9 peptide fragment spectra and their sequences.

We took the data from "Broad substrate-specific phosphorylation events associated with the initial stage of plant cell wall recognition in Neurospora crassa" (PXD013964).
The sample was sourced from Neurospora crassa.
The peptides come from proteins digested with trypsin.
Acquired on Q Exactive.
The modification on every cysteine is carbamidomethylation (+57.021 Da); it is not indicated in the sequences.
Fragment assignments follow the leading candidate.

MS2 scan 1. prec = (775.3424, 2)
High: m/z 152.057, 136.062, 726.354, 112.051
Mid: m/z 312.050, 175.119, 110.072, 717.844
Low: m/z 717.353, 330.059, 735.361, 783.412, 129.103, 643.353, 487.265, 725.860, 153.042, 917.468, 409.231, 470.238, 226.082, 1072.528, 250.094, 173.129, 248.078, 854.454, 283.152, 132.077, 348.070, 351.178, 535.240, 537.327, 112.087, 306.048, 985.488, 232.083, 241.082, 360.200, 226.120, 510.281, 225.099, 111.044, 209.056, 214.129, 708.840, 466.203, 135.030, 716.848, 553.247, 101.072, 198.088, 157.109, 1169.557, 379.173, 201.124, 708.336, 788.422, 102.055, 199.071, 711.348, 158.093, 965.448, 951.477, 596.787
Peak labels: Q immonium at 101.072, E immonium at 102.055, H immonium at 110.072, R-17 immonium at 112.087, y1-18 at 157.109, y1-17 at 158.093, y1 at 175.119, b2 at 214.129, b3-98 at 283.152, y4-17 at 470.238, y4 at 487.265, b5-98 at 535.240, p-98^2 at 726.354, y7 at 788.422, y8 at 917.468, b9-98 at 965.448, y10 at 1169.557
Best match: RGS[+79.9663]HDESTIPQSR 0.99

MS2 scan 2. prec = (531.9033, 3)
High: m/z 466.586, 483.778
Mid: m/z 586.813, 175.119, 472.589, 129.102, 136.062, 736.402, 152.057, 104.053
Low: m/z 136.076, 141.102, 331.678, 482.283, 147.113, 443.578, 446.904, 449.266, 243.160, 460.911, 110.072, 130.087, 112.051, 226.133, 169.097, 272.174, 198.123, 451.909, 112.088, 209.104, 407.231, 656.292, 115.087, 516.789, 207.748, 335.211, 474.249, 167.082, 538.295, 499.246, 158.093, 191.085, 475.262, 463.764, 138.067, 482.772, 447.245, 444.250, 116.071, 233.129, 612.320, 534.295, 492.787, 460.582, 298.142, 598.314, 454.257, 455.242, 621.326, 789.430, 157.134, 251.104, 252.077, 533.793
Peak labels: R-17 immonium at 112.088, Y immonium at 136.076, y1-17 at 158.093, y1 at 175.119, y3^2 at 226.133, p-98^3 at 499.246, y4 at 538.295, y10-98^2 at 586.813, y5-18 at 621.326, y6 at 736.402
Best match: S[+79.9663]RPNS[+79.9663]RPTSIYR 0.85

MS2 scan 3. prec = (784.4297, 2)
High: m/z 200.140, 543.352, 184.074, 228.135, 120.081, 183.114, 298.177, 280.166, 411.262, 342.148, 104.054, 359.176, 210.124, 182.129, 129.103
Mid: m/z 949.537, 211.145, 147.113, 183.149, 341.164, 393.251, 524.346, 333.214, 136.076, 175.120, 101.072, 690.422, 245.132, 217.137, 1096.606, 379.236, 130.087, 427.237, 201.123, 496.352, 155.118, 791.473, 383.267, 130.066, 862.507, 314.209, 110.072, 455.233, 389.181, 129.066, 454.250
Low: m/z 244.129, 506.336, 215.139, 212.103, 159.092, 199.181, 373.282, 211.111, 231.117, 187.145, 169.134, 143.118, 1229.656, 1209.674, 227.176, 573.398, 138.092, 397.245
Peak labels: a1 at 101.072, M immonium at 104.054, F immonium at 120.081, y1-18 at 129.103, y1-17 at 130.087, y1 at 147.113, int. LS-18 at 183.114, int. PL-28 at 183.149, a2 at 200.140, int. LS at 201.123, b2-18 at 210.124, b2-17 at 211.111, int. PL at 211.145, int. ML-28 at 217.137, b2 at 228.135, int. VM at 231.117, int. ML at 245.132, int. PLS-18 at 280.166, int. PLS at 298.177, y3 at 333.214, b3-18 at 341.164, b3-17 at 342.148, b3 at 359.176, int. PLSV at 397.245, b4-18 at 454.250, b4-17 at 455.233, y5 at 543.352, y6 at 690.422, y7 at 791.473, y8 at 862.507, y9 at 949.537, y10 at 1096.606
Best match: QVMLFSATFPLSVK 0.99

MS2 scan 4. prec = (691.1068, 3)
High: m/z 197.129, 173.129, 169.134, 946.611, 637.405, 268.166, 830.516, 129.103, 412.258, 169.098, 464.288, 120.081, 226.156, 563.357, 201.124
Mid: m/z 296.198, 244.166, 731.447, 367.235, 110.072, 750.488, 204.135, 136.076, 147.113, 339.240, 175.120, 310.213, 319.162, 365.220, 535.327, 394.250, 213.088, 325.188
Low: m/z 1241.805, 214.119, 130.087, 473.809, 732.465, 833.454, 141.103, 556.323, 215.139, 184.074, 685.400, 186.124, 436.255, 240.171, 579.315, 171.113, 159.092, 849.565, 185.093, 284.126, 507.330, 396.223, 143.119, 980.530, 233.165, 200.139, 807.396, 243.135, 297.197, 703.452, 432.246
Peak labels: y1-18 at 129.103, y1-17 at 130.087, int. PA-28 at 141.103, int. AV-28 at 143.119, y1 at 147.113, int. PA at 169.098, a2 at 169.134, int. AV at 171.113, b2 at 197.129, y2-18 at 226.156, y2 at 244.166, int. VPA at 268.166, b3 at 296.198, int. PVL at 310.213, int. LPK at 339.240, int. PVPA at 365.220, y7-17^2 at 367.235, y4 at 412.258, int. PAVPA at 436.255, b5 at 464.288, y9^2 at 473.809, int. PAVPAV at 535.327, b6 at 563.357, y6 at 637.405, a8 at 703.452, b8 at 731.447, y7 at 750.488, b9 at 830.516, y8 at 849.565, y9 at 946.611, y12 at 1241.805
Best match: VPVPAVPAVPVVPVLPKPAPK 0.99

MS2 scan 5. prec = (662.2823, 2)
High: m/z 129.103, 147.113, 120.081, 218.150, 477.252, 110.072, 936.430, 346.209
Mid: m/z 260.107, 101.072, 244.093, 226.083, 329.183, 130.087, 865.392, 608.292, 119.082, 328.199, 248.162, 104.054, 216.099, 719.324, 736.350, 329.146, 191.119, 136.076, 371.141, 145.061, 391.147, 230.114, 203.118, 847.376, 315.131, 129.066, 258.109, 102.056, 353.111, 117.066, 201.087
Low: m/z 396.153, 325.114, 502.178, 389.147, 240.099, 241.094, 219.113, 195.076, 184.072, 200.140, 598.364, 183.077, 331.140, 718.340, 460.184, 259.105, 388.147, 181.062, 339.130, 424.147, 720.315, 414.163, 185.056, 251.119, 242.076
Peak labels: Q immonium at 101.072, E immonium at 102.056, M immonium at 104.054, a2 at 117.066, y1-18 at 129.103, y1-17 at 130.087, b2 at 145.061, y1 at 147.113, y2-18 at 200.140, y2 at 218.150, b3-18 at 241.094, b3-17 at 242.076, b3 at 259.105, int. NEA at 315.131, y3-18 at 328.199, int. AEQ at 329.146, y3-17 at 329.183, y3 at 346.209, int. EQM-18 at 371.141, b4 at 388.147, int. EQM at 389.147, int. QMM at 391.147, int. AEQM at 460.184, y4 at 477.252, y5 at 608.292, y6-17 at 719.324, y6 at 736.350, y7-18 at 847.376, y7 at 865.392, y8 at 936.430
Best match: GSNEAEQMMQAK 0.90

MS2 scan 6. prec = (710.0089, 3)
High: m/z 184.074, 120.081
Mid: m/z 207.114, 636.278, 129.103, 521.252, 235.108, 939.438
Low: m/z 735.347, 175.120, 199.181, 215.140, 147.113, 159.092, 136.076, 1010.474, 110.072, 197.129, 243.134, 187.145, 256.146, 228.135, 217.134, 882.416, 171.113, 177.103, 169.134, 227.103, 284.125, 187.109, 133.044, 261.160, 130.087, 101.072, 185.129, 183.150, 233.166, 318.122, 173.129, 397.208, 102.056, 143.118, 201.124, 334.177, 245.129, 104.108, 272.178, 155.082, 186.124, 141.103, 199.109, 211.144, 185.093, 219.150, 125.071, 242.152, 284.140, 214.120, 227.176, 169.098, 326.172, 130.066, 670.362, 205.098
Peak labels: E immonium at 102.056, F immonium at 120.081, C(cam) immonium at 133.044, y1 at 175.120, a2 at 207.114, b2 at 235.108, int. GLA at 242.152, int. GPE at 284.125, y2-17 at 318.122, b3 at 334.177, int. PEGL at 397.208, y4 at 521.252, y5 at 636.278, y6 at 735.347, y7 at 882.416, y8 at 939.438, y9 at 1010.474
Best match: SFVSPFGPEGLAGFVDSVCR 0.90

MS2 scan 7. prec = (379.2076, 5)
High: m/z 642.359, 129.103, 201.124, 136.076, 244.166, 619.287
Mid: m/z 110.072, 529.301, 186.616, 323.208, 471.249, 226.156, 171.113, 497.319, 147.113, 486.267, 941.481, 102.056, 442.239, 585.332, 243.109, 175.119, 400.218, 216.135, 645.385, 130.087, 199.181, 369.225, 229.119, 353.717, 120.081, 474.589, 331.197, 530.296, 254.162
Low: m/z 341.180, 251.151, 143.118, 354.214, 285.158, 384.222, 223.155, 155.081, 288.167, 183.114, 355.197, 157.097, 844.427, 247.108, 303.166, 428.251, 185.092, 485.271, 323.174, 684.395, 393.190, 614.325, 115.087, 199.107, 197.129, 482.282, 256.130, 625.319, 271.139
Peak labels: E immonium at 102.056, y1 at 175.119, b2-17 at 199.107, b2 at 216.135, b3-18 at 285.158, b3 at 303.166, y3 at 393.190, b4 at 400.218, y12^3 at 442.239, b5 at 471.249, y13^3 at 474.589, y11^2 at 614.325, y5 at 619.287, y7 at 844.427, y8 at 941.481
Best match: SKSPAPPGTKPPKPESMR 0.99

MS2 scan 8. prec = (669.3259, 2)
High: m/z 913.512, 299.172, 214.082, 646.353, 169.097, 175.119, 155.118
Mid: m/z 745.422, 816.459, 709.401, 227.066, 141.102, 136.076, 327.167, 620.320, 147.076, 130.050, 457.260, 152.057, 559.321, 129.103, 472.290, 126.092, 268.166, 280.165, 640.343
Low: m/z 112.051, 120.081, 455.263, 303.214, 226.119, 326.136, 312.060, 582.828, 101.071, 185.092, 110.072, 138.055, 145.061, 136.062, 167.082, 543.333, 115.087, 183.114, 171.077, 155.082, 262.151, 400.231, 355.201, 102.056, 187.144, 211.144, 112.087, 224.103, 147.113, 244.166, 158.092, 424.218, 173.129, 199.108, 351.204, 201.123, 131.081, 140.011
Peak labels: R-17 immonium at 112.087, int. PA-28 at 141.102, b2 at 145.061, y1-17 at 158.092, int. SP-18 at 167.082, int. PA at 169.097, int. LS-28 at 173.129, y1 at 175.119, int. LS-18 at 183.114, int. SP at 185.092, int. LS at 201.123, int. LP at 211.144, b3-98 at 214.082, y2 at 262.151, int. PAV at 268.166, b3 at 312.060, b4-98 at 327.167, int. PAVS at 355.201, b5-98 at 424.218, y4-17 at 455.263, y9^2 at 457.260, y4 at 472.290, y5 at 559.321, y6 at 646.353, y7 at 745.422, y8 at 816.459, y9 at 913.512
Best match: SGS[+79.9663]LPAVSSPLSR 0.95

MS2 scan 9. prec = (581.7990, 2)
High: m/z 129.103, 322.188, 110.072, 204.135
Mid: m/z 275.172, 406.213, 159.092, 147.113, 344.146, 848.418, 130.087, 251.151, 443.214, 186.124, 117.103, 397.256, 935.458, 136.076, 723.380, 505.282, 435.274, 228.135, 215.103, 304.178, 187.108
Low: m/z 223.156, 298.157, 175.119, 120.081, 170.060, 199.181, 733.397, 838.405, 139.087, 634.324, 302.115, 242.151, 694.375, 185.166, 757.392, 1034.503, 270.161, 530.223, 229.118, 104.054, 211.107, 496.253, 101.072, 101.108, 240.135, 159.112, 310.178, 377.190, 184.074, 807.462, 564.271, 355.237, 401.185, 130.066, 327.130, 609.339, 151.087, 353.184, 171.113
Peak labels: a1 at 101.108, M immonium at 104.054, y1-18 at 129.103, y1-17 at 130.087, y1 at 147.113, W immonium at 159.092, y2-18 at 186.124, y2-17 at 187.108, y2 at 204.135, y3 at 275.172, b2-17 at 298.157, int. DVE at 344.146, int. WDV at 401.185, y4 at 406.213, int. DVEV at 443.214, y5 at 505.282, int. WDVE at 530.223, y6 at 634.324, y7 at 733.397, b6 at 757.392, y8 at 848.418, y9 at 1034.503
Best match: KWDVEVMAGK 0.99